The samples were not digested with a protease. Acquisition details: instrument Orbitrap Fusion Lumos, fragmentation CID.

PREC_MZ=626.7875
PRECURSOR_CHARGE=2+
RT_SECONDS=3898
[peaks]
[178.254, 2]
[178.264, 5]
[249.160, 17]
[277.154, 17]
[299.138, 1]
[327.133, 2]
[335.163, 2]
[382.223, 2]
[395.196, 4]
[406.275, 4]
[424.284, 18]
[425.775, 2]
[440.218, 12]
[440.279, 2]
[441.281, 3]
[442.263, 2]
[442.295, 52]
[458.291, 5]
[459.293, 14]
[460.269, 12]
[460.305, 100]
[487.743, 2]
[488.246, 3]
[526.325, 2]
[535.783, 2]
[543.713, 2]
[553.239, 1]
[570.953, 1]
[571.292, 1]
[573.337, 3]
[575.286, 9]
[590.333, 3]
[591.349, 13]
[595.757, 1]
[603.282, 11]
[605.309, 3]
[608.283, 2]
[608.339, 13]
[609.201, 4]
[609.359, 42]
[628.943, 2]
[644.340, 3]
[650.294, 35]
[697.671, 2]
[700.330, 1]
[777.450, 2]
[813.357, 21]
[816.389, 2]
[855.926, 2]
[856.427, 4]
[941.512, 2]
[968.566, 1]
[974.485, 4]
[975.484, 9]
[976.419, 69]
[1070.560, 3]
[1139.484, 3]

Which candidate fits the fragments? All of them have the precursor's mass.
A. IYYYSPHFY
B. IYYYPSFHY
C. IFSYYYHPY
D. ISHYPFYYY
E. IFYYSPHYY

B, peptide IYYYPSFHY. Ion matches (b and y): 7 for A, 9 for B, 1 for C, 1 for D and 1 for E.

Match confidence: very strong, 99%
Fragment ions:
553.239	y4
650.294	y5
813.357	y6
976.419	y7
1139.484	y8
277.154	b2
440.218	b3
603.282	b4
700.330	b5
249.160	a2
575.286	a4